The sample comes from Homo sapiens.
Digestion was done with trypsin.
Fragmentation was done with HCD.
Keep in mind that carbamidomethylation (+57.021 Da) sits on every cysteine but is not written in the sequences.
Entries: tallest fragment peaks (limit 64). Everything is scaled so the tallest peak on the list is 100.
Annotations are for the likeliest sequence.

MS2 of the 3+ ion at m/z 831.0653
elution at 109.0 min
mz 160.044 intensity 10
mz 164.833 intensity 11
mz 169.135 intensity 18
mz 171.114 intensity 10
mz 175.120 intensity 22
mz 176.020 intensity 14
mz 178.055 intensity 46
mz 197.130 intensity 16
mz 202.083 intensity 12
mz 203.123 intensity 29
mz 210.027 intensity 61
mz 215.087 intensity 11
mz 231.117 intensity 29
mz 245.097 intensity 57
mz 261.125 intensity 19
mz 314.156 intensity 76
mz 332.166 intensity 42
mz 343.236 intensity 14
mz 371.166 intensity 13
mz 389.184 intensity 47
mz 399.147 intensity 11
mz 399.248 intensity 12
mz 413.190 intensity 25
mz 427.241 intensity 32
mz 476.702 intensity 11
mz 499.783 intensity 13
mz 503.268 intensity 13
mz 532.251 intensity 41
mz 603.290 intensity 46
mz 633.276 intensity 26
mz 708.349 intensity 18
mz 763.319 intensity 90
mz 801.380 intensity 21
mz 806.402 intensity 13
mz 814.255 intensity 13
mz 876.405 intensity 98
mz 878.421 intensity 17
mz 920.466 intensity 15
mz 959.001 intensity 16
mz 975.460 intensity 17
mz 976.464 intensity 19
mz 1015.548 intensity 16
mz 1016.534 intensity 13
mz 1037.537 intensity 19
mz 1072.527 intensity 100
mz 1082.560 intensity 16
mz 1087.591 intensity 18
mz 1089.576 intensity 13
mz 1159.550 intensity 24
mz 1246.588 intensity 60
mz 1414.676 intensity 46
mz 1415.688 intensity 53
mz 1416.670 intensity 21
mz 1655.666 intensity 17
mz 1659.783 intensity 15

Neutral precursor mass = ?
M = (m/z − 1.00728) × 3 = 2490.174 Da.

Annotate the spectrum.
{"int PV-CO": 169.14, "y1": 175.12, "int PV": 197.13, "a2": 203.12, "b2": 231.12, "int PM(ox)": 245.10, "int PY": 261.13, "b3-H2O": 314.16, "b3": 332.17, "int PYQ": 389.18, "int PM(ox)PA": 413.19, "b4-H2O": 427.24, "y5": 532.25, "y6": 603.29, "int PYQPM(ox)": 633.28, "y7": 763.32, "y8": 876.41, "y10": 1072.53, "y11": 1159.55, "y12": 1246.59, "y14": 1414.68, "y14 M+1": 1415.69}

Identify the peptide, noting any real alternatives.
1. VMTIPYQPM(ox)PASSPVICAGGQDR (0.99)

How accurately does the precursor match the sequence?
Calc. m/z 831.0641, error +1.4 ppm.

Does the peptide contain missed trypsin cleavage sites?
There are none.

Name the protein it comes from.
Poly(rC)-binding protein 1 (PCBP1, Q15365), residues 178 to 200.

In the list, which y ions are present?
y1, y5, y6, y7, y8, y10, y11, y12 and y14.